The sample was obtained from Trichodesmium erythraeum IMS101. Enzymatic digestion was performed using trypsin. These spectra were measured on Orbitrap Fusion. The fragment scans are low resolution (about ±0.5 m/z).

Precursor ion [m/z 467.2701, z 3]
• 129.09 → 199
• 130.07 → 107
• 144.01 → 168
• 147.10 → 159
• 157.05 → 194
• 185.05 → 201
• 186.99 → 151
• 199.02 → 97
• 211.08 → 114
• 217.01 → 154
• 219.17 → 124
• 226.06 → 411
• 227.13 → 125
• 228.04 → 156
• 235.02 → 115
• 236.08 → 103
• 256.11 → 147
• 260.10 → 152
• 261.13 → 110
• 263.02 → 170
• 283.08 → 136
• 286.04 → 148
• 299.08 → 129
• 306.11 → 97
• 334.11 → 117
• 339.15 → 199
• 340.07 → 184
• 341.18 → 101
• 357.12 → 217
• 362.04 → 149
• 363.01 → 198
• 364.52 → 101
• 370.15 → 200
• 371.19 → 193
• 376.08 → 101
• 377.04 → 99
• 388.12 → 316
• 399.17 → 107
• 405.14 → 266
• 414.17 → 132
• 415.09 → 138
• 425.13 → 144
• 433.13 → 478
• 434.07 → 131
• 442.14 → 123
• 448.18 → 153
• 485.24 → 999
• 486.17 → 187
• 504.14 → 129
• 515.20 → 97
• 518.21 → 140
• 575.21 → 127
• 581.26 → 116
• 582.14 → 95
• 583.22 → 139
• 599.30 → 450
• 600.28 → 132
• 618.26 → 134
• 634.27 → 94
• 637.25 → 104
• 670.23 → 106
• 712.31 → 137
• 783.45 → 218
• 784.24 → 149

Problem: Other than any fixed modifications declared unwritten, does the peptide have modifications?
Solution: No.

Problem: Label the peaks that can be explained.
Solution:
* 147.10 = y1
* 260.10 = y2
* 388.12 = y3
* 485.24 = y4
* 599.30 = y5
* 712.31 = y6
* 783.45 = y7
* 263.02 = b2
* 362.04 = b3
* 433.13 = b4
* 129.09 = y1-H2O
* 370.15 = y3-H2O
* 581.26 = y5-H2O
* 415.09 = b4-H2O
* 235.02 = a2
* 334.11 = a3
* 434.07 = b4 isotope
* 486.17 = y4 isotope
* 600.28 = y5 isotope

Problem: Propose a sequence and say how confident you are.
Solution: {"FDVAIAALNPQIK": "99%"}

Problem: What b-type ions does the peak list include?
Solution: b2, b3 and b4.